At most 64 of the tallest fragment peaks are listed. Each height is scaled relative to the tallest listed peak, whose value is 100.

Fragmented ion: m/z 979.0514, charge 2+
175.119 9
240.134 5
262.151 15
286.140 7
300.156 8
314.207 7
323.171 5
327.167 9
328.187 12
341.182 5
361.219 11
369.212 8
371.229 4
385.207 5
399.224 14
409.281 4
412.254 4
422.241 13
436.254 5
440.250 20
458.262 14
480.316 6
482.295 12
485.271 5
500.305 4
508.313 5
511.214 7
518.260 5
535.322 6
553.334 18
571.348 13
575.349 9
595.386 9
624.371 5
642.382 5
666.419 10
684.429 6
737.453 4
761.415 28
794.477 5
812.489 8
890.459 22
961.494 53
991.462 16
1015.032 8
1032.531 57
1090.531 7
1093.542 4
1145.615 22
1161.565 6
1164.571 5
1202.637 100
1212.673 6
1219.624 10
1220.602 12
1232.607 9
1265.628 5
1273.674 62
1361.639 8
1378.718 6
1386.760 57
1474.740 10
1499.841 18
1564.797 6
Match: ASVSLILAGLAAEGETIVSR
Estimated confidence: firm, 99%
Modified residues: none; Calculated monoisotopic mass: 1956.0892 Da; Precursor mass error: -0.5 ppm; Bonds covered: 13 of 19; Protein's organism: Paracoccus denitrificans; Precursor neutral mass: 1956.088 Da; Order taken from the database: A1-L5, G14-E15, T16-I17
Assigned peaks:
175.119 9 y1
240.134 5 b3-H2O
262.151 15 y2
286.140 7 ?
300.156 8 ?
314.207 7 int SLI
323.171 5 ?
327.167 9 b4-H2O
328.187 12 ?
341.182 5 ?
361.219 11 y3
369.212 8 ?
371.229 4 ?
385.207 5 int LAAE
399.224 14 ?
409.281 4 ?
412.254 4 ?
422.241 13 ?
436.254 5 ?
440.250 20 b5-H2O
458.262 14 b5
480.316 6 ?
482.295 12 ?
485.271 5 ?
500.305 4 ?
508.313 5 ?
511.214 7 ?
518.260 5 ?
535.322 6 ?
553.334 18 b6-H2O
571.348 13 b6
575.349 9 y5
595.386 9 ?
624.371 5 ?
642.382 5 ?
666.419 10 b7-H2O
684.429 6 b7
737.453 4 b8-H2O
761.415 28 y7
794.477 5 b9-H2O
812.489 8 b9
890.459 22 y8
961.494 53 y9
991.462 16 ?
1015.032 8 ?
1032.531 57 y10
1090.531 7 ?
1093.542 4 ?
1145.615 22 y11
1161.565 6 ?
1164.571 5 ?
1202.637 100 y12
1212.673 6 ?
1219.624 10 ?
1220.602 12 ?
1232.607 9 ?
1265.628 5 ?
1273.674 62 y13
1361.639 8 ?
1378.718 6 ?
1386.760 57 y14
1474.740 10 ?
1499.841 18 y15
1564.797 6 ?

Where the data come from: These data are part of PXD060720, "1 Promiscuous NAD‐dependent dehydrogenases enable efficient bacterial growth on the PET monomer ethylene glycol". Sample from Paracoccus denitrificans SD1. Experimental condition: material: cells. Proteolysis: trypsin. Acquired on Orbitrap Exploris 480 with HCD.